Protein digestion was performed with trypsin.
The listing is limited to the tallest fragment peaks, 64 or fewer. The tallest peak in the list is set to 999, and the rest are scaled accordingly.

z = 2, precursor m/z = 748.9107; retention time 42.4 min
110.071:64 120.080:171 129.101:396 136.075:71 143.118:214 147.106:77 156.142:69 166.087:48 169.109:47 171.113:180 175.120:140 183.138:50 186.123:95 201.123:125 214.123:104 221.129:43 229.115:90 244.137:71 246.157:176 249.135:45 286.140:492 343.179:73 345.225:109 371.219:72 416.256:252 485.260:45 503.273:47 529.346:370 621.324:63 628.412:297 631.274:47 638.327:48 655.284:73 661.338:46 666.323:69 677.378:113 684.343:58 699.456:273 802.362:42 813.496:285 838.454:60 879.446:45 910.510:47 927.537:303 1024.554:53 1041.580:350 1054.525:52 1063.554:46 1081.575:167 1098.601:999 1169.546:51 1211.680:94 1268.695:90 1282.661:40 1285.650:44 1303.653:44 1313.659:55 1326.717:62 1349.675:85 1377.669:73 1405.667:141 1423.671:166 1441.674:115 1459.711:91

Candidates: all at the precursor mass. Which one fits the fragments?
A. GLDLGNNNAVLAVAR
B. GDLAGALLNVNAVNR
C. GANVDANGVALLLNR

Option: A; peptide: GLDLGNNNAVLAVAR. Ion types: b and y; matched: 17 for A, 3 for B and 3 for C.

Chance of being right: 0.99
Labelled peaks: a2 (143.12), b2 (171.11), y1 (175.12), y2 (246.16), b3 (286.14), y3 (345.23), y4 (416.26), y5 (529.35), y6 (628.41), b7-H2O (666.32), b7 (684.34), y7 (699.46), y8 (813.50), y9-NH3 (910.51), y9 (927.54), y10-NH3 (1024.55), y10 (1041.58), b11-H2O (1063.55), b11 (1081.58), y11 (1098.60), y12 (1211.68), y13 (1326.72)